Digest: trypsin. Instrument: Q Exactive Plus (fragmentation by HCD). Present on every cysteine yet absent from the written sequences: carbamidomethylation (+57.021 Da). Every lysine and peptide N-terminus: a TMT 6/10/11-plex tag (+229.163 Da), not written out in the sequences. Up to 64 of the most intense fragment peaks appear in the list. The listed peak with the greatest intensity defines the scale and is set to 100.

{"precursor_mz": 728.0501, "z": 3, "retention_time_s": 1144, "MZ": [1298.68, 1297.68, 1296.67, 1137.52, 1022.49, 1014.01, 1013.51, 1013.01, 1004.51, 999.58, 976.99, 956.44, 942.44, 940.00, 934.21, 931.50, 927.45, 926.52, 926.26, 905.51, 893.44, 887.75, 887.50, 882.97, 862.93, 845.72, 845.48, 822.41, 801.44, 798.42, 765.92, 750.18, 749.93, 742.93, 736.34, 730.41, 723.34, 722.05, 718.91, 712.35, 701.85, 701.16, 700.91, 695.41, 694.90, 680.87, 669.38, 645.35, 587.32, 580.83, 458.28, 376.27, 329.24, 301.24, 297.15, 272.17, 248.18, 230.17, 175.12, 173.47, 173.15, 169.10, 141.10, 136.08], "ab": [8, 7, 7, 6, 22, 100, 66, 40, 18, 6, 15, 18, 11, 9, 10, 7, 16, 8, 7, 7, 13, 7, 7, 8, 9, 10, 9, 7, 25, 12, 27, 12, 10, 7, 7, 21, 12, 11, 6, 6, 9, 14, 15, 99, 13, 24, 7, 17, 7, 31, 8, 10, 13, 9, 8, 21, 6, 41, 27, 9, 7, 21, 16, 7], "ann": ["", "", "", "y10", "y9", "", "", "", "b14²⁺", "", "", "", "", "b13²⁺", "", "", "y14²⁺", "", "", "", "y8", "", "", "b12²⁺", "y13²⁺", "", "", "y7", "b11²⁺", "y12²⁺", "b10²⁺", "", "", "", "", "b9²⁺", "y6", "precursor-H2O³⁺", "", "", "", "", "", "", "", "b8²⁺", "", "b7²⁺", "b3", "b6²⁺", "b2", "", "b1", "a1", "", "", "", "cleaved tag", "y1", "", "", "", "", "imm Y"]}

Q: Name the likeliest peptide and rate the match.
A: VEETKDEAVAAYNER
Match probability: 0.99

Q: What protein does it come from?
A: RNA helicase (CTHT_0023700, G0S512, Chaetomium thermophilum), residues 227 to 241.

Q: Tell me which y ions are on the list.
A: y1, y6, y7, y8, y9, y10, y12, y13 and y14.

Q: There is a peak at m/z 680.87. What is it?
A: It is b8²⁺ at m/z 680.87: the first 8 residues (VEETKDEA), charge 2+.

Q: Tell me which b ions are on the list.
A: b1, b2, b3, b6, b7, b8, b9, b10, b11, b12, b13 and b14.